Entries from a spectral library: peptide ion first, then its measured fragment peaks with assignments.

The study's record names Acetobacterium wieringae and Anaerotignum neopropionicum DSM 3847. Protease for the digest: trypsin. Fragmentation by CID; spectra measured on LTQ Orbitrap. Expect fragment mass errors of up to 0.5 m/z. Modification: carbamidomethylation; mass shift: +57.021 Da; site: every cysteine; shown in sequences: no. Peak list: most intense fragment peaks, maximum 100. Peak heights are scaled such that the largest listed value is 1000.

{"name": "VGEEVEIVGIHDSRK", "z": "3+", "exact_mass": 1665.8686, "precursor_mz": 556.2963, "mz": [221.03, 248.99, 258.21, 258.91, 285.78, 298.27, 321.71, 378.33, 385.41, 387.12, 397.21, 402.76, 406.96, 415.03, 441.46, 447.87, 448.68, 456.19, 457.00, 463.42, 469.06, 481.65, 486.31, 492.06, 493.41, 496.33, 498.46, 504.29, 505.38, 507.42, 510.32, 511.66, 512.97, 514.01, 514.94, 527.95, 530.65, 533.80, 534.86, 537.76, 538.55, 539.58, 540.94, 542.06, 543.60, 544.49, 546.61, 547.66, 549.43, 568.52, 577.48, 578.15, 582.84, 595.36, 598.90, 600.28, 605.34, 622.46, 623.48, 625.26, 626.93, 633.44, 642.27, 643.30, 652.31, 654.84, 657.70, 670.38, 680.85, 682.28, 685.09, 690.38, 691.43, 692.25, 693.75, 696.75, 702.42, 711.31, 714.95, 717.90, 719.07, 740.37, 741.45, 746.90, 748.29, 748.95, 756.02, 759.92, 760.78, 775.60, 784.44, 785.41, 789.61, 812.48, 819.75, 836.51, 855.37, 863.48, 869.55, 1072.49], "y": [44, 21, 24, 31, 33, 32, 57, 25, 23, 23, 28, 35, 118, 61, 53, 23, 23, 100, 20, 19, 32, 19, 23, 101, 20, 23, 142, 51, 26, 63, 29, 25, 145, 64, 21, 31, 19, 41, 21, 38, 58, 30, 34, 27, 42, 32, 203, 47, 42, 84, 360, 62, 26, 26, 23, 30, 38, 29, 19, 21, 492, 76, 64, 43, 30, 23, 25, 31, 29, 66, 25, 123, 368, 30, 23, 21, 33, 28, 29, 26, 33, 26, 32, 128, 103, 25, 514, 50, 39, 77, 1000, 61, 27, 44, 19, 25, 32, 98, 28, 19], "ann": ["", "", "", "", "", "", "", "", "", "", "", "", "y7^2+", "b4", "", "", "", "y8^2+", "", "", "", "", "", "", "", "", "y13-H2O^3+ or y13-NH3^3+", "", "", "", "", "", "y9^2+ or b10^2+", "", "", "", "", "", "", "", "", "", "", "", "", "", "", "", "", "y10-H2O^2+ or y10-NH3^2+", "y10^2+", "", "", "", "", "", "", "", "", "", "y11^2+", "", "y5", "", "", "", "", "", "", "", "", "", "y12^2+", "", "", "", "", "", "", "", "", "", "", "y13-H2O^2+", "", "", "y13^2+", "", "", "", "y14^2+", "", "", "", "", "", "b8", "", "", ""]}
Certainty: 99%

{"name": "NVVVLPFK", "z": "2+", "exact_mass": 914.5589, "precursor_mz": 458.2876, "mz": [140.99, 169.02, 171.14, 176.29, 185.98, 202.17, 203.90, 212.34, 213.86, 214.99, 225.91, 229.66, 230.99, 239.21, 249.14, 254.48, 255.25, 255.90, 258.91, 265.03, 266.24, 270.28, 271.25, 276.04, 287.98, 302.38, 307.17, 309.54, 313.33, 316.27, 318.24, 324.26, 325.13, 328.38, 334.06, 341.13, 345.27, 351.98, 364.40, 365.45, 366.06, 366.77, 375.27, 384.59, 385.32, 387.03, 389.47, 391.43, 398.73, 402.03, 406.11, 412.40, 415.36, 422.10, 423.23, 428.27, 430.13, 440.62, 441.26, 447.89, 449.42, 450.06, 503.92, 504.69, 508.37, 524.90, 531.06, 559.45, 571.79, 580.53, 582.02, 603.46, 605.27, 668.35, 671.59, 698.51, 701.88, 702.49, 703.73, 731.74, 769.48, 811.96, 820.38, 880.38], "y": [20, 32, 64, 22, 372, 33, 17, 38, 386, 17, 13, 11, 52, 23, 18, 26, 57, 17, 20, 21, 39, 11, 21, 16, 29, 28, 34, 13, 173, 27, 23, 14, 25, 81, 42, 15, 11, 34, 15, 48, 12, 25, 11, 32, 17, 47, 23, 35, 16, 24, 13, 78, 35, 23, 47, 20, 107, 88, 16, 28, 88, 61, 27, 11, 22, 44, 12, 24, 12, 26, 11, 468, 12, 18, 24, 18, 115, 1000, 22, 20, 116, 72, 20, 14], "ann": ["", "", "", "", "a2", "", "", "", "b2", "", "", "", "", "", "", "", "", "", "", "", "", "", "", "", "", "", "", "", "b3", "", "", "", "", "", "", "", "", "", "", "", "", "", "", "", "", "", "", "y3", "", "", "", "b4", "", "", "", "", "", "", "", "", "precursor-H2O^2+", "", "", "", "b5-NH3", "", "", "", "", "", "", "y5", "", "", "", "", "", "y6", "", "", "b7", "", "", ""]}
Certainty: 95%

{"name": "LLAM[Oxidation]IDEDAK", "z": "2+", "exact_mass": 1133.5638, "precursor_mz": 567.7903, "mz": [187.16, 199.18, 200.15, 215.13, 218.12, 219.18, 226.95, 298.11, 315.53, 332.13, 333.19, 362.33, 401.53, 419.36, 422.89, 428.91, 444.77, 445.50, 454.76, 460.48, 462.33, 494.28, 501.79, 511.24, 514.03, 527.05, 530.11, 535.84, 541.48, 542.35, 544.63, 550.04, 555.84, 558.00, 558.63, 577.28, 592.42, 667.10, 672.55, 673.42, 690.39, 691.25, 705.31, 706.45, 750.72, 759.54, 760.59, 784.10, 802.35, 818.52, 819.51, 837.41, 844.42, 890.38, 908.36, 917.41, 919.49, 920.60, 931.22, 933.49, 934.43, 987.38, 988.22, 1021.48], "y": [19, 61, 10, 10, 62, 20, 106, 38, 16, 16, 27, 17, 11, 16, 18, 12, 40, 44, 285, 75, 61, 31, 18, 98, 11, 21, 30, 71, 11, 19, 13, 43, 16, 33, 162, 87, 62, 10, 17, 40, 247, 16, 59, 19, 21, 28, 10, 14, 20, 17, 11, 229, 39, 10, 1000, 124, 53, 30, 14, 36, 13, 11, 42, 36], "ann": ["", "a2", "", "", "y2", "", "b2", "b3", "", "", "y3", "", "", "", "", "", "", "", "y8^2+", "", "y4", "", "", "y9^2+", "", "", "", "", "", "", "", "", "", "", "", "y5", "", "", "", "b6", "y6", "y6 13C", "", "", "", "", "", "", "b7", "", "", "y7", "", "", "y8", "b8", "", "", "", "", "", "", "", "y9"]}
Certainty: 99%

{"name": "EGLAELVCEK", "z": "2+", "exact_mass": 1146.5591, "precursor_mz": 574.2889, "mz": [185.28, 197.14, 200.99, 214.10, 215.37, 225.43, 244.05, 254.19, 258.27, 260.16, 281.82, 290.47, 297.21, 299.93, 301.32, 314.21, 325.05, 331.55, 334.88, 339.37, 353.09, 357.28, 365.46, 371.17, 375.24, 389.86, 394.12, 400.15, 411.20, 418.30, 436.19, 437.20, 441.60, 452.15, 454.11, 456.12, 459.05, 461.47, 465.07, 480.41, 482.13, 483.52, 487.37, 493.66, 498.55, 500.07, 501.65, 502.57, 511.90, 516.15, 526.00, 527.89, 535.34, 541.74, 552.42, 553.78, 555.25, 556.31, 557.36, 558.27, 559.85, 561.84, 564.86, 565.57, 566.58, 595.15, 595.78, 614.40, 616.07, 630.66, 645.71, 648.46, 649.60, 661.67, 667.03, 676.17, 688.32, 693.79, 694.42, 706.73, 708.88, 712.39, 738.52, 739.45, 745.35, 759.39, 765.44, 777.39, 812.74, 830.58, 848.47, 875.89, 917.55, 931.59, 933.58, 934.67, 961.78, 983.50, 1000.71, 1075.92], "y": [61, 27, 95, 39, 27, 46, 83, 60, 66, 53, 79, 29, 35, 94, 38, 94, 31, 55, 35, 43, 273, 155, 58, 74, 59, 63, 32, 66, 62, 66, 1000, 106, 35, 50, 50, 26, 32, 43, 52, 40, 557, 133, 32, 128, 50, 49, 49, 110, 41, 59, 26, 82, 761, 134, 78, 67, 83, 231, 105, 64, 232, 41, 89, 282, 37, 342, 31, 61, 47, 80, 27, 918, 107, 28, 29, 42, 78, 74, 117, 27, 79, 259, 49, 155, 45, 43, 27, 469, 34, 27, 351, 40, 37, 80, 26, 85, 59, 40, 31, 28], "ann": ["", "", "", "", "", "", "", "", "", "", "", "", "", "", "", "", "", "", "", "", "b4-H2O", "", "", "b4", "", "", "", "", "", "", "y3", "y3 13C", "", "", "", "", "", "", "", "", "", "", "", "", "", "", "", "", "", "", "", "", "y4", "", "", "", "", "", "", "", "", "", "", "precursor-H2O^2+", "", "", "", "", "", "", "", "y5", "y5 13C", "", "", "", "", "", "b7-H2O", "", "", "b7", "", "", "", "y6-H2O", "", "y6", "", "", "y7", "", "", "", "", "", "", "b9-H2O", "", ""]}
Certainty: 99%